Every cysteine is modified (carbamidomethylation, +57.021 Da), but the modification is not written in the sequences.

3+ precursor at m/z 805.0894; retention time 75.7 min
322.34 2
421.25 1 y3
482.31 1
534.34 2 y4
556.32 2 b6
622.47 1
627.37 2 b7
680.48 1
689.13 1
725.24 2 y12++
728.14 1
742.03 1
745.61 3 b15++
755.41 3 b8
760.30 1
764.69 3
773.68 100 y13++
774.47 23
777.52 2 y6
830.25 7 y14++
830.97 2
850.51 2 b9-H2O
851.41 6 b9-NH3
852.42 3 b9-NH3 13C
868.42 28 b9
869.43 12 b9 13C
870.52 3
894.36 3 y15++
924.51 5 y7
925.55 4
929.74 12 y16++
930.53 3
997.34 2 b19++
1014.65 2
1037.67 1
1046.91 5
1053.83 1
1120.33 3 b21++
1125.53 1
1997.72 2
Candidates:
1) GQEAGLAQIPPADQLFDQIVFR (prob. 0.99)
Modifications: none; Formula: C109H169N29O33; Theoretical neutral mass: 2412.2438 Da; Precursor error: +1.1 ppm; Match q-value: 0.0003; Organism: Trypanosoma cruzi; Precursor neutral mass: 2412.246 Da

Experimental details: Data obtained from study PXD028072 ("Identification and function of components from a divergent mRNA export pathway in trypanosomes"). The sample originates from Trypanosoma cruzi Dm28c. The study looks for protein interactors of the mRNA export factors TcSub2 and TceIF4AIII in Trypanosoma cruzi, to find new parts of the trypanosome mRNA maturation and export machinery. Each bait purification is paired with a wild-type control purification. The sample: strain: Dm28c; treatment: pull-down bait TcSub2. The proteins were cleaved with trypsin. Run on LTQ Orbitrap XL ETD. Fragment masses are of low resolution, good to about 0.5 m/z.